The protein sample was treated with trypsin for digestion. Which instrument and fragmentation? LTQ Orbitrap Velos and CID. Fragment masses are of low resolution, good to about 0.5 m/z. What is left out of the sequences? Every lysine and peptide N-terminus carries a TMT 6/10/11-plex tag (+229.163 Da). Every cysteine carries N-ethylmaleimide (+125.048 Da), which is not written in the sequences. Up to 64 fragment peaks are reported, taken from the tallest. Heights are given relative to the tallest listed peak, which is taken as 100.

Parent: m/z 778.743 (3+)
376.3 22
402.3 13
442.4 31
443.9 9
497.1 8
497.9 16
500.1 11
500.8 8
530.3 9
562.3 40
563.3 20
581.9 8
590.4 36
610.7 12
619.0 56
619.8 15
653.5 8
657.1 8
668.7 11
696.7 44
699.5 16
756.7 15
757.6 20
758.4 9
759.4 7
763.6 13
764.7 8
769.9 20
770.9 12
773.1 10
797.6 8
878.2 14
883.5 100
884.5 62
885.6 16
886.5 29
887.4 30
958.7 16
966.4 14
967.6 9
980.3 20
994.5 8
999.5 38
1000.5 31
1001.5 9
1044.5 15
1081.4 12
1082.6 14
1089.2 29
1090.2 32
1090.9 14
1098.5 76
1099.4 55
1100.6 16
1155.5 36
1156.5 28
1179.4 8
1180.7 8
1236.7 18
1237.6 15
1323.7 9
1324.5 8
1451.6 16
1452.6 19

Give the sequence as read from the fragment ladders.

Precursor m/z 778.743 at 3+ works out to 2333.207 Da neutral mass.

The y series goes from the C-terminus, and its starting value is water plus a proton (19.018):
y1 376.3: +357.3 = K(+229.16)
y2 562.3: +186.0 = W
y3 699.5: +137.2 = H
y5 883.5: +184.0 = possibly A + L/I, or P + S (order not shown)
y7 1082.6: +199.1 = possibly A + Q (order not shown)
y8 1179.4: +96.8 = P
y9 1236.7: +57.3 = G
Intact peptide (MH+) less the final y ion: 1097.5 = residues left unassigned

The b series is read from the N-terminus and starts from a proton (1.007):
b2 402.3: +401.3 = possibly A + T, or D + G, after taking off the terminal +229.16 (order not shown)
b3 530.3: +128.0 = Q
b5 886.5: +356.2 = possibly C(+125.05) + Q (order not shown)
b6 999.5: +113.0 = L/I
b7 1098.5: +99.0 = V
b8 1155.5: +57.0 = G
b10 1323.7: +168.2 = possibly A + P (order not shown)
b11 1451.6: +127.9 = Q

The complement of y 1082.6 lies 71.1 from b 1323.7: A

Together the steps give <401.3>Q<356.2>LVGPAQ<184.0>HWK, with each open stretch written as its mass. Any L could be I.

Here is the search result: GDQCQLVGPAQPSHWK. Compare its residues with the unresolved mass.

401.3 Da is (tmt)-GD, whose residues add up to 401.211.
356.2 Da is C(nem)Q, whose residues add up to 356.115.
184.0 Da is PS, whose residues add up to 184.085.
Calculated mass 2333.199 Da; observed 2333.207 Da.

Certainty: 99%
Peak identities:
376.3 y1
402.3 b2
442.4 y5^2
530.3 b3
562.3 y2
590.4 y8^2
619.0 y9^2
653.5 b10-H2O^2
668.7 y10^2
699.5 y3
773.1 prec-H2O^3
883.5 y5
884.5 y5 M+1
886.5 b5
887.4 b14^2
980.3 b15^2
994.5 y6-NH3
999.5 b6
1082.6 y7
1098.5 b7
1099.4 b7 M+1
1155.5 b8
1156.5 b8 M+1
1179.4 y8
1236.7 y9
1237.6 y9 M+1
1323.7 b10
1324.5 b10 M+1
1451.6 b11